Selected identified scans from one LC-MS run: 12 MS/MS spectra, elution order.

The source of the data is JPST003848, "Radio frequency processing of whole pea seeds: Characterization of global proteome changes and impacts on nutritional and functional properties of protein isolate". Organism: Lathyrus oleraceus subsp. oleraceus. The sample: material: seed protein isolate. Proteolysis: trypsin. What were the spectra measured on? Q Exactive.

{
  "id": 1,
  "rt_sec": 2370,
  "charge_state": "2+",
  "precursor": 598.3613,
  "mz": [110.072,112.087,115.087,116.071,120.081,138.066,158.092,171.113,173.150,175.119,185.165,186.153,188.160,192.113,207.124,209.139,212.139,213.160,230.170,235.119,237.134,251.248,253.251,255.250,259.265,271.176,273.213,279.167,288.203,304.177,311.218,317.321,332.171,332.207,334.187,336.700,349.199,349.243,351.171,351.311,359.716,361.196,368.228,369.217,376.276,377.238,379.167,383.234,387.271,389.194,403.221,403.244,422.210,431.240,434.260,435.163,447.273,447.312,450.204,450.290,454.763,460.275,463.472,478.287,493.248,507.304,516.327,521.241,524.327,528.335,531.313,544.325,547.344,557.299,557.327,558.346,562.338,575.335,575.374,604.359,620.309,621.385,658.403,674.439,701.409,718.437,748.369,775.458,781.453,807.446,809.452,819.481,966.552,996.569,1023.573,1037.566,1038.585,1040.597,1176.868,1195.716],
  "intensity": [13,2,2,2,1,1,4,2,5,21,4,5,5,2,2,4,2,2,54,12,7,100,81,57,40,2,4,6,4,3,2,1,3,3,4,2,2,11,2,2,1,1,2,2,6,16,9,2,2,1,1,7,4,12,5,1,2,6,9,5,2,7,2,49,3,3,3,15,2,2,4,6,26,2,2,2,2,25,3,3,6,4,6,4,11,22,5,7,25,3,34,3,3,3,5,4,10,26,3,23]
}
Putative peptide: (+229.16)-FTPPHVIR (0.99)
Matched intensity: 43% | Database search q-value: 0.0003
Peak annotations: y1 = 175.119, y2 = 288.203, y3 = 387.271, y4 = 524.327, y5 = 621.385, y6 = 718.437, y6^2 = 359.716, y7 = 819.481, b1 = 377.238, b2 = 478.287, b3 = 575.335, b5 = 809.452, b6^2 = 454.763, y1-17 = 158.092, y2-17 = 271.176, y4-17 = 507.304, y5-17 = 604.359, y6-17 = 701.409, b2-18 = 460.275, b3-18 = 557.327, a1 = 349.243, a2 = 450.290, a3 = 547.344, a5 = 781.453, precursor = 1195.716, PPH internal = 332.171, PHV internal = 334.187, PPHV internal = 431.240, PHVI internal = 447.273, PPHVI internal = 544.325, imm H = 110.072, imm R-17 = 112.087, imm F = 120.081, tag ion = 230.170

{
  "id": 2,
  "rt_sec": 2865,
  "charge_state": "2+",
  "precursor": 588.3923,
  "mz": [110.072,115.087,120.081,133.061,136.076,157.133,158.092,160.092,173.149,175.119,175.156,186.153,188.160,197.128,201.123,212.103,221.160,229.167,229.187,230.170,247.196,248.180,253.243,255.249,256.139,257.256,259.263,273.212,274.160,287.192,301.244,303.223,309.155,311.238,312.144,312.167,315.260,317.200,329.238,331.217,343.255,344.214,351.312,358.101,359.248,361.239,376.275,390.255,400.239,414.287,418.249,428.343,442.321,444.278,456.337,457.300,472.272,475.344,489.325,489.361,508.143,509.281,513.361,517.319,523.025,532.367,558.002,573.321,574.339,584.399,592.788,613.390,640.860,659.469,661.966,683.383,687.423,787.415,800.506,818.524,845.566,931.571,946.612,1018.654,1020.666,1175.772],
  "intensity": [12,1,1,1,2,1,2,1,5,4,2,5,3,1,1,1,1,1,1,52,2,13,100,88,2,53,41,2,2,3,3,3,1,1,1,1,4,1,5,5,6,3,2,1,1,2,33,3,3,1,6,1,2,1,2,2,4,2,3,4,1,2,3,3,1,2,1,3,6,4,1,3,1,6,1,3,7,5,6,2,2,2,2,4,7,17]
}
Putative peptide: (+229.16)-TSVGLLK(+229.16) (0.95)
Matched intensity: 26% | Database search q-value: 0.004 | Protein's organism: Pisum sativum
Peak annotations: y1 = 376.275, y2 = 489.361, y4 = 659.469, y6 = 845.566, b1 = 331.217, b2 = 418.249, b3 = 517.319, b4 = 574.339, b5 = 687.423, b6 = 800.506, y1-17 = 359.248, b2-18 = 400.239, a1 = 303.223, a2 = 390.255, a3 = 489.325, precursor = 1175.772, tag ion = 230.170

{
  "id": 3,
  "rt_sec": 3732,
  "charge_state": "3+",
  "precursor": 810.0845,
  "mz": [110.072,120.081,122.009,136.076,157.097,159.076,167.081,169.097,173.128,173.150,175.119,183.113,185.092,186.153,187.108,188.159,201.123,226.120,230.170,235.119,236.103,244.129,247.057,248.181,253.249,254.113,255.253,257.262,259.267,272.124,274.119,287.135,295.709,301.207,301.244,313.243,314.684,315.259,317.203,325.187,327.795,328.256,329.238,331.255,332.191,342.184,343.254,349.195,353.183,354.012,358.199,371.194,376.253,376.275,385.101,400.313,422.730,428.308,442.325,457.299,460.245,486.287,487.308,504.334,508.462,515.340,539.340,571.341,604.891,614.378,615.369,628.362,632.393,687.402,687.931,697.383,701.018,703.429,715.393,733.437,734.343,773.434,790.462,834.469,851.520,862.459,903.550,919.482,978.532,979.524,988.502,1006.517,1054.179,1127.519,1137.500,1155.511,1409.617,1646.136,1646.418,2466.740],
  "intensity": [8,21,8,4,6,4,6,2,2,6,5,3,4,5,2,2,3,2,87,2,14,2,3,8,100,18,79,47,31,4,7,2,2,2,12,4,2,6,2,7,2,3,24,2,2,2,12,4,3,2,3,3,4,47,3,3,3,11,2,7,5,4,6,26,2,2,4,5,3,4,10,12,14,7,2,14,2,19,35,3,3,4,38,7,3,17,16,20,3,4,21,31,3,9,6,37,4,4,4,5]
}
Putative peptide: [+229.1629]-INNGSFGSC[+45.9877]PSSVISAQQK[+229.1629] (0.90)
Protein's organism: Pisum sativum
Peak annotations: y1 = 376.275, y2 = 504.334, y3 = 632.393, y4 = 703.429, y5 = 790.462, y6 = 903.550, b1 = 343.254, b2 = 457.299, b3 = 571.341, b4 = 628.362, b5 = 715.393, b6 = 862.459, b7 = 919.482, b8 = 1006.517, b9 = 1155.511, y2-17 = 487.308, y3-18 = 614.378, y3-17 = 615.369, y5-17 = 773.434, b5-18 = 697.383, b8-18 = 988.502, b9-18 = 1137.500, a1 = 315.259, a5 = 687.402, a6 = 834.469, a9 = 1127.519, PSS-18 internal = 254.113, PSS internal = 272.124, SAQ internal = 287.135, PSSV internal = 371.194, imm F = 120.081, tag ion = 230.170

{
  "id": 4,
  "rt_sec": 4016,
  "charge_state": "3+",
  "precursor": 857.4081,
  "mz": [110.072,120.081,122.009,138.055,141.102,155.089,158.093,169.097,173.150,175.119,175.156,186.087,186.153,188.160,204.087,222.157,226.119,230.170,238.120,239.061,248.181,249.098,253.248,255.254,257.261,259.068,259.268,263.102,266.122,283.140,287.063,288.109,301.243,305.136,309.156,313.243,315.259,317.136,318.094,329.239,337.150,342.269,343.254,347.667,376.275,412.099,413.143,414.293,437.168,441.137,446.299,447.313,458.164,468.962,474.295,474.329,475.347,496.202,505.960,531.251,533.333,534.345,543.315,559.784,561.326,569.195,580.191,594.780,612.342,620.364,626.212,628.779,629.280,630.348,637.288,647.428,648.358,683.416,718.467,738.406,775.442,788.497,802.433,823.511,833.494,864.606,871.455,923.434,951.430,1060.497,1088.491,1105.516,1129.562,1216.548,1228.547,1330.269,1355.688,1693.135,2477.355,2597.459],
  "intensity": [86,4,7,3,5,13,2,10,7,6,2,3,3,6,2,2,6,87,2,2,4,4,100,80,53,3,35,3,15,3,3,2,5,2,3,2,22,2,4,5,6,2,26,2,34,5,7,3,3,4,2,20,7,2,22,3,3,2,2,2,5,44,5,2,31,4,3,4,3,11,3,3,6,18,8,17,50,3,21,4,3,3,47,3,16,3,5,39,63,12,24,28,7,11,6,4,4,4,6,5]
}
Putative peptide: [+229.1629]-IMSSPGC[+45.9877]HQGPAC[+45.9877]FDALSAK[+229.1629] (0.90)
Protein's organism: Pisum sativum
Peak annotations: y1 = 376.275, y2 = 447.313, y3 = 534.345, y4 = 647.428, y5 = 718.467, y6 = 833.494, y8 = 1129.562, b1 = 343.254, b2 = 474.295, b3 = 561.326, b4 = 648.358, b6 = 802.433, b7 = 951.430, b8 = 1088.491, b9 = 1216.548, b10^2 = 637.288, b3-18 = 543.315, b4-18 = 630.348, b10-17^2 = 628.779, a1 = 315.259, a2 = 446.299, a3 = 533.333, a4 = 620.364, a7 = 923.434, a8 = 1060.497, PA-28 internal = 141.102, QG-28 internal = 158.093, PA internal = 169.097, QG internal = 186.087, GPA internal = 226.119, C[+45.9877]H-28 internal = 259.068, FD internal = 263.102, HQ internal = 266.122, QGP internal = 283.140, C[+45.9877]H internal = 287.063, PAC[+45.9877] internal = 318.094, C[+45.9877]FD internal = 412.099, PGC[+45.9877]H internal = 441.137, PGC[+45.9877]HQ internal = 569.195, PAC[+45.9877]FD internal = 580.191, imm H = 110.072, imm F = 120.081, tag ion = 230.170

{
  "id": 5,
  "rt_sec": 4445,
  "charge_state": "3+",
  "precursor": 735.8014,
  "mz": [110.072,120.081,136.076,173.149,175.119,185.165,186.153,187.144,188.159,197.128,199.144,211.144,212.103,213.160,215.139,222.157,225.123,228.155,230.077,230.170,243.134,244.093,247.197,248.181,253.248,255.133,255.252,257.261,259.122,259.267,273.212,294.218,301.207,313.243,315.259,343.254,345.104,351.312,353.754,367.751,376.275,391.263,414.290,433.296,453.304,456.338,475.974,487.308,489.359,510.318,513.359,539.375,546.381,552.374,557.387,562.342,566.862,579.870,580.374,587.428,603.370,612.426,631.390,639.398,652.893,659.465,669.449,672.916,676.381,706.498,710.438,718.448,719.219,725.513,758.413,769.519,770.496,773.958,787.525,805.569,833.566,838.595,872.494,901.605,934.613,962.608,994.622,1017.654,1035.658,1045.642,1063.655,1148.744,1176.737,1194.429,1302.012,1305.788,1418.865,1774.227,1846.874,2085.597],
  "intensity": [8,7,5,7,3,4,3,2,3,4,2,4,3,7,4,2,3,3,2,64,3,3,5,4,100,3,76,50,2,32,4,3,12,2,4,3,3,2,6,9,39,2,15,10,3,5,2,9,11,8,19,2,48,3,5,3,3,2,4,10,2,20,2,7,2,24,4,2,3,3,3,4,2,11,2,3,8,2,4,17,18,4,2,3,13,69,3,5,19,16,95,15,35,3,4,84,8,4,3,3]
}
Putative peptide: (+229.16)-K(+229.16)FVETIELQIGLK(+229.16) (0.99)
Matched intensity: 53% | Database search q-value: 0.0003
Peak annotations: y1 = 376.275, y2 = 489.359, y3 = 546.381, y4 = 659.465, y5 = 787.525, b1 = 587.428, b1^2 = 294.218, b2^2 = 367.751, b3 = 833.566, b4 = 962.608, b5 = 1063.655, b6 = 1176.737, b7 = 1305.788, b8 = 1418.865, b9^2 = 773.958, y5-17 = 770.496, b5-18 = 1045.642, b6-18^2 = 579.870, a2 = 706.498, a3 = 805.569, a4 = 934.613, a5 = 1035.658, a6 = 1148.744, TI-28 internal = 187.144, TI-18 internal = 197.128, TI internal = 215.139, IE-18 internal = 225.123, IE internal = 243.134, imm F = 120.081, tag ion = 230.170

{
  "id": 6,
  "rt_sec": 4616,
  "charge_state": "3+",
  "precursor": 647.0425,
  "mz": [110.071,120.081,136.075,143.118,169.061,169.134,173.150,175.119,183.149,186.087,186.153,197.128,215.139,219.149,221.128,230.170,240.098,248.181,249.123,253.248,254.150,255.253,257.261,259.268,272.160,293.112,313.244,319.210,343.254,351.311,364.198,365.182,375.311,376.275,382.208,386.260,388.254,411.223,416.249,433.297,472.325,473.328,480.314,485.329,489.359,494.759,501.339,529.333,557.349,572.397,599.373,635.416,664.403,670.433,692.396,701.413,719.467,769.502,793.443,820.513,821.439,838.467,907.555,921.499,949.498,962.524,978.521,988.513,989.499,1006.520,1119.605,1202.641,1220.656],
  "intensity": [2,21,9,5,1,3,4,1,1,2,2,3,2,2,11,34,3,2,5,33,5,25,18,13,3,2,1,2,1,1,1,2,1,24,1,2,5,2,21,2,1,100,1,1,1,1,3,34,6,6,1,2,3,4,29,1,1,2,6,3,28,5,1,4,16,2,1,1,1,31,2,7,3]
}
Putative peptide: (+229.16)-WLYEQGITFVPK(+229.16) (0.99)
Matched intensity: 73% | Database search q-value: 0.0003
Peak annotations: y1 = 376.275, y2 = 473.328, y3 = 572.397, y4 = 719.467, y5 = 820.513, b1 = 416.249, b2 = 529.333, b3 = 692.396, b4 = 821.439, b5 = 949.498, b6 = 1006.520, b7 = 1119.605, b8 = 1220.656, b6-18 = 988.513, b6-17 = 989.499, b8-18 = 1202.641, a1 = 388.254, a2 = 501.339, a3 = 664.403, a4 = 793.443, a5 = 921.499, a6 = 978.521, VP-28 internal = 169.134, QG internal = 186.087, VP internal = 197.128, IT internal = 215.139, TF-28 internal = 221.128, TF internal = 249.123, GIT-18 internal = 254.150, GIT internal = 272.160, YE internal = 293.112, imm F = 120.081, imm Y = 136.075, tag ion = 230.170

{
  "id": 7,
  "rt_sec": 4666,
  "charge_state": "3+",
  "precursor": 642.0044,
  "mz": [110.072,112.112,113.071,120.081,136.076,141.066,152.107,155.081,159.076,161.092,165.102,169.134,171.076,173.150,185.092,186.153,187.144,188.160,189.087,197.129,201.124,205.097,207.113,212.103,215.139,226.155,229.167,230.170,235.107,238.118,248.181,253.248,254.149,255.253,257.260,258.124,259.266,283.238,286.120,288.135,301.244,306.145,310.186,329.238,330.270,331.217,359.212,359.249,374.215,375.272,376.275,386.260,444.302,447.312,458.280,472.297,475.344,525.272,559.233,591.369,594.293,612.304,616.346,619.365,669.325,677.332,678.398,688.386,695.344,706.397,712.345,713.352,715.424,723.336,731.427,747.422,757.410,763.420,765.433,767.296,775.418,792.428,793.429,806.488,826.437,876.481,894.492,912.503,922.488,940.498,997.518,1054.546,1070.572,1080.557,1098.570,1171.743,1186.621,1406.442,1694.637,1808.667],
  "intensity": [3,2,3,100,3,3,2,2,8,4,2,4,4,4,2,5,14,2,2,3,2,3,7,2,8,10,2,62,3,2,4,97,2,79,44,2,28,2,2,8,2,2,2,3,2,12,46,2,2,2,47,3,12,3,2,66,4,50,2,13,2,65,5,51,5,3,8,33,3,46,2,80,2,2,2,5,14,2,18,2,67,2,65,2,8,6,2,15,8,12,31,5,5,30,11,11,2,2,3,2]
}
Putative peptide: [+229.1629]-ELFSSFGTITSC[+45.9877]K[+229.1629] (0.90)
Protein's organism: Pisum sativum
Peak annotations: y1 = 376.275, y2 = 525.272, y3 = 612.304, y4 = 713.352, y5 = 826.437, b1 = 359.212, b2 = 472.297, b3 = 619.365, b4 = 706.397, b5 = 793.429, b6 = 940.498, b7 = 997.518, b8 = 1098.570, y1-17 = 359.249, y3-18 = 594.293, y4-18 = 695.344, b4-18 = 688.386, b5-18 = 775.418, b6-18 = 922.488, b8-18 = 1080.557, a1 = 331.217, a2 = 444.302, a3 = 591.369, a4 = 678.398, a5 = 765.433, a6 = 912.503, a8 = 1070.572, GT-18 internal = 141.066, GT internal = 159.076, TS-28 internal = 161.092, TS-18 internal = 171.076, TI-28 internal = 187.144, TS internal = 189.087, TI-18 internal = 197.129, FG internal = 205.097, FS-28 internal = 207.113, TI internal = 215.139, FS internal = 235.107, FGT-18 internal = 288.135, FGT internal = 306.145, imm F = 120.081, tag ion = 230.170

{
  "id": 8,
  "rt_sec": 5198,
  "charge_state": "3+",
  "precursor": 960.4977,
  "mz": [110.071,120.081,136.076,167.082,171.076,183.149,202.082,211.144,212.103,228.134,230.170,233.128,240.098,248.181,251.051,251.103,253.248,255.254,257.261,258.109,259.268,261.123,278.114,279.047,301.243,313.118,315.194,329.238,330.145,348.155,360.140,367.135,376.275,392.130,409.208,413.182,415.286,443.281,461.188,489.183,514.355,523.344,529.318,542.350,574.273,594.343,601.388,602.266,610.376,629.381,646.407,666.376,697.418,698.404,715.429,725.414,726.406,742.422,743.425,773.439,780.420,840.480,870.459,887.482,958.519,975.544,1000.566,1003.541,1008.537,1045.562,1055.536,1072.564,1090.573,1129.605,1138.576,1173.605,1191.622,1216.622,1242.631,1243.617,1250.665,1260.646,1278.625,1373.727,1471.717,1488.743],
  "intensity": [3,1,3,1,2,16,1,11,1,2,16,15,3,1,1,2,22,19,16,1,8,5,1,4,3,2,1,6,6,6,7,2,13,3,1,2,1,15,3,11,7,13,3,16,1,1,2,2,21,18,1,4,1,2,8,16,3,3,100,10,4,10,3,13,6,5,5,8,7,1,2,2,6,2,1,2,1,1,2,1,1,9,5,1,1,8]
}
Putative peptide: [+229.1629]-VNVSNPYSTSIPIC[+45.9877]EINYSFK[+229.1629] (0.90)
Protein's organism: Pisum sativum
Peak annotations: y1 = 376.275, y2 = 523.344, y3 = 610.376, y4 = 773.439, y5 = 887.482, y6 = 1000.566, y7 = 1129.605, y10 = 1488.743, b1 = 329.238, b2 = 443.281, b3 = 542.350, b4 = 629.381, b5 = 743.425, b6 = 840.480, b7 = 1003.541, b8 = 1090.573, b9 = 1191.622, y5-17 = 870.459, y10-17 = 1471.717, b5-18 = 725.414, b8-18 = 1072.564, b9-18 = 1173.605, b10-18 = 1260.646, b11-18 = 1373.727, a1 = 301.243, a2 = 415.286, a3 = 514.355, a4 = 601.388, a5 = 715.429, a7 = 975.544, IP-28 internal = 183.149, SN internal = 202.082, IP internal = 211.144, NP internal = 212.103, IN internal = 228.134, PY-28 internal = 233.128, C[+45.9877]E-28 internal = 251.051, YS internal = 251.103, PY internal = 261.123, NY internal = 278.114, C[+45.9877]E internal = 279.047, PYS-18 internal = 330.145, PYS internal = 348.155, PIC[+45.9877] internal = 360.140, IC[+45.9877]E internal = 392.130, PIC[+45.9877]E internal = 489.183, PIC[+45.9877]EI internal = 602.266, imm F = 120.081, imm Y = 136.076, tag ion = 230.170

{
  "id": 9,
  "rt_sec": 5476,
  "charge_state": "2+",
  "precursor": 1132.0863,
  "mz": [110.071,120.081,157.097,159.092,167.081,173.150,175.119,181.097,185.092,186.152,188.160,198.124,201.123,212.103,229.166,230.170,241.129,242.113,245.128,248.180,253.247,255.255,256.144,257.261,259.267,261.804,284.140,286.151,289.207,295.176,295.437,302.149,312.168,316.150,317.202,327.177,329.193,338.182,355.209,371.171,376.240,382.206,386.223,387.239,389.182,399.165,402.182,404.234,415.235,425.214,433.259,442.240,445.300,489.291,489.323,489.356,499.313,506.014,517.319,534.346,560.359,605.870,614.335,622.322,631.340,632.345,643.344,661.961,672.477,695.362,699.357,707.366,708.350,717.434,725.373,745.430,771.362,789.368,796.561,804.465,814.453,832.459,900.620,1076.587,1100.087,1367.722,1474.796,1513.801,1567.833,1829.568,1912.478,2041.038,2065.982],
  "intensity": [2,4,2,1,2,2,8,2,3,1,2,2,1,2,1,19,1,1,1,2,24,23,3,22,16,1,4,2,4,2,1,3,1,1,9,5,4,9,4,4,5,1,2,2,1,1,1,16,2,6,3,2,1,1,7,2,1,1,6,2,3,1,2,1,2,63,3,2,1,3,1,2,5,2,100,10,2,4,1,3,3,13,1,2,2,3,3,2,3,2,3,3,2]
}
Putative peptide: (+229.16)-SSIDISPFGLLDPWSPM(+15.99)R (0.99)
Matched intensity: 61% | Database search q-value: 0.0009
Peak annotations: y1 = 175.119, y6 = 789.368, b1 = 317.202, b2 = 404.234, b3 = 517.319, b4 = 632.345, b5 = 745.430, b6 = 832.459, b8 = 1076.587, b12 = 1474.796, y3-64 = 355.209, y3-17 = 402.182, y4-64 = 442.240, y6-64 = 725.373, y6-18 = 771.362, y14-64 = 1567.833, b2-18 = 386.223, b3-18 = 499.313, b4-18 = 614.335, b6-18 = 814.453, a1 = 289.207, a2 = 376.240, a3 = 489.323, a5 = 717.434, a6 = 804.465, precursor-64^2 = 1100.087, PFG internal = 302.149, SID internal = 316.150, PWS internal = 371.171, SPFG internal = 389.182, DPW internal = 399.165, PFGL internal = 415.235, PFGLLD internal = 643.344, imm F = 120.081, imm W = 159.092, tag ion = 230.170

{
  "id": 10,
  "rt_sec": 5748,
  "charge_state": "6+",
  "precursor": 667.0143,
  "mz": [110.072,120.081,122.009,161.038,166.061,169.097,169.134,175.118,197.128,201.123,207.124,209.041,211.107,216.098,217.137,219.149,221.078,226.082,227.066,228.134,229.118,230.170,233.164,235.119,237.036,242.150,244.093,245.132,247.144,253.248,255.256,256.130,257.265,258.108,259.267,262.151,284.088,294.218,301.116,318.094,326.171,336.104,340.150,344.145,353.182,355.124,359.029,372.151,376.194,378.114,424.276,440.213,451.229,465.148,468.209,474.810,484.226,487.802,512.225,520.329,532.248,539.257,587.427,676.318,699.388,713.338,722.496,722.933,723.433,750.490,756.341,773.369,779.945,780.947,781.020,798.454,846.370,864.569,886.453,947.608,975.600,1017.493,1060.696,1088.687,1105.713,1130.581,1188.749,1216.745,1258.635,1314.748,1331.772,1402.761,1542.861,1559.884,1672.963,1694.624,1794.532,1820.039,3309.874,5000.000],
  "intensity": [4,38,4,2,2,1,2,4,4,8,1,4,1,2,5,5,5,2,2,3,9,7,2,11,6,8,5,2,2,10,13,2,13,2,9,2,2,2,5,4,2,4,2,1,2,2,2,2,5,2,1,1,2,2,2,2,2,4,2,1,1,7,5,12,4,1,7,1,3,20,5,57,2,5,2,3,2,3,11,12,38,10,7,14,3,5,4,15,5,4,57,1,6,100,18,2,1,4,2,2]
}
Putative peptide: [+229.1629]-K[+229.1629]YPQLQDLDLFVSC[+45.9877]VEINEGALMLPHYNSR (0.90)
Peak annotations: y1 = 175.118, y2 = 262.151, y3 = 376.194, y4 = 539.257, y5 = 676.318, y6 = 773.369, y7 = 886.453, y8 = 1017.493, y9 = 1130.581, y11 = 1258.635, b1 = 587.427, b1^2 = 294.218, b2 = 750.490, b3^2 = 424.276, b4 = 975.600, b5 = 1088.687, b6 = 1216.745, b7 = 1331.772, b8^2 = 722.933, b9 = 1559.884, b10 = 1672.963, b11 = 1820.039, y6-17 = 756.341, b7-17 = 1314.748, b9-17 = 1542.861, a2 = 722.496, a4 = 947.608, a5 = 1060.696, a6 = 1188.749, DL-28 internal = 201.123, PH-28 internal = 207.124, SC[+45.9877]-28 internal = 209.041, QD-28 internal = 216.098, LM-28 internal = 217.137, FV-28 internal = 219.149, IN internal = 228.134, DL internal = 229.118, PH internal = 235.119, SC[+45.9877] internal = 237.036, QL internal = 242.150, QD internal = 244.093, LM internal = 245.132, FV internal = 247.144, EGA internal = 258.108, NEG internal = 301.116, VSC[+45.9877]-18 internal = 318.094, VSC[+45.9877] internal = 336.104, DLD internal = 344.145, NEGA internal = 372.151, C[+45.9877]VE internal = 378.114, SC[+45.9877]VE internal = 465.148, PHYN internal = 512.225, imm H = 110.072, imm F = 120.081, tag ion = 230.170

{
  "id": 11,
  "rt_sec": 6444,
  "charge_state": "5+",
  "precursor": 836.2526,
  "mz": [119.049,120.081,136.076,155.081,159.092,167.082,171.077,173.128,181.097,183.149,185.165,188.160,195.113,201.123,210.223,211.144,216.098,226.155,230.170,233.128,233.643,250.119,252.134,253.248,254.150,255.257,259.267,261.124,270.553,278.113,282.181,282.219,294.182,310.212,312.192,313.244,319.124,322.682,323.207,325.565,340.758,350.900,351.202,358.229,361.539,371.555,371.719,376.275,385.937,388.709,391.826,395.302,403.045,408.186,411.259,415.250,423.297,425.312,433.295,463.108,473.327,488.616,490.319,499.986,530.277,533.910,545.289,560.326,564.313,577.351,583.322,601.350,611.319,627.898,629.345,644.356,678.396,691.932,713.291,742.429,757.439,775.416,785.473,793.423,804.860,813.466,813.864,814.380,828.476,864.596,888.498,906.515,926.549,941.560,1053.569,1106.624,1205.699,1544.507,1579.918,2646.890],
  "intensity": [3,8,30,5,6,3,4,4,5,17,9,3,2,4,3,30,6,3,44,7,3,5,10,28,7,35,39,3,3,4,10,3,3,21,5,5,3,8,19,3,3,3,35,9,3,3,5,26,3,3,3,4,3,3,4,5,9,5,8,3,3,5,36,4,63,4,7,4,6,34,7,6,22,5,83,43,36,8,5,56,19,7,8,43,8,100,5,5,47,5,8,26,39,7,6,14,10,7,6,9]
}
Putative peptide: (+229.16)-QGDLIAIPPGVPYWTYNYGNTPLVIVSLLDTSNK(+229.16) (0.90)
Matched intensity: 39% | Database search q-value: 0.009 | Protein's organism: Pisum sativum
Peak annotations: y1 = 376.275, y2 = 490.319, y3 = 577.351, y4 = 678.396, y5 = 793.423, y6 = 906.515, y8 = 1106.624, y9 = 1205.699, b1 = 358.229, b2 = 415.250, b3 = 530.277, y3-17 = 560.326, y5-18 = 775.416, y5-17^2 = 388.709, y6-18 = 888.498, PPG internal = 252.134, PGV internal = 254.150, AIP internal = 282.181, TPL-18 internal = 294.182, PLV internal = 310.212, TPL internal = 312.192, PPGV internal = 351.202, TPLV internal = 411.259, PLVI internal = 423.297, LVIV internal = 425.312, PPGVPY internal = 611.319, imm Y = 136.076, imm W = 159.092, tag ion = 230.170

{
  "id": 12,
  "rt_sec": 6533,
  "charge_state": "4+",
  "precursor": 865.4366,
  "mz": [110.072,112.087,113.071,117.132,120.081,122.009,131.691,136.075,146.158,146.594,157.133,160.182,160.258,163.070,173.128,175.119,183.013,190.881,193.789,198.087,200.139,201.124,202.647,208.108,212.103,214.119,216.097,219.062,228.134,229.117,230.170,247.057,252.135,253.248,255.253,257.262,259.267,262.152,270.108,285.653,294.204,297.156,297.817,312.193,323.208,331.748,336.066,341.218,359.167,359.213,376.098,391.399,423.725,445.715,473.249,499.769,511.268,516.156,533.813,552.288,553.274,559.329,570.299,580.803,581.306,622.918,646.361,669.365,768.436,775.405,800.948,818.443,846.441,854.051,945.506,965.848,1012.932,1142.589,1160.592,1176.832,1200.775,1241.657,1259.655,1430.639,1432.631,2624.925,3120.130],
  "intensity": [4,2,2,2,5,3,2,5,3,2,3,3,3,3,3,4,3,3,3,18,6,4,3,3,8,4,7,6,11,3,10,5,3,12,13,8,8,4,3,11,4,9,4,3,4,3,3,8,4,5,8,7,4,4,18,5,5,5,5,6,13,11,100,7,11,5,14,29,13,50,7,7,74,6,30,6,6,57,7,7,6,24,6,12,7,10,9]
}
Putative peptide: [+229.1629]-ESLSEAVNTVINLLGMQPC[+45.9877]EGTEVVPPNSR (0.90)
Protein's organism: Pisum sativum
Peak annotations: y1 = 175.119, y2 = 262.152, y4 = 473.249, y5 = 570.299, y5^2 = 285.653, y6 = 669.365, y7 = 768.436, y9^2 = 499.769, y13 = 1430.639, b1 = 359.213, b3 = 559.329, b4 = 646.361, b5 = 775.405, b6 = 846.441, b7 = 945.506, b9 = 1160.592, b10 = 1259.655, y3-17 = 359.167, y5-18 = 552.288, y5-17 = 553.274, b9-18 = 1142.589, b10-18 = 1241.657, a6 = 818.443, SL-28 internal = 173.128, NT-18 internal = 198.087, IN-28 internal = 200.139, SL internal = 201.124, PN internal = 212.103, VN internal = 214.119, NT internal = 216.097, PC[+45.9877]-28 internal = 219.062, IN internal = 228.134, EV internal = 229.117, PC[+45.9877] internal = 247.057, C[+45.9877]EG internal = 336.066, INL internal = 341.218, PC[+45.9877]E internal = 376.098, imm R-17 = 112.087, tag ion = 230.170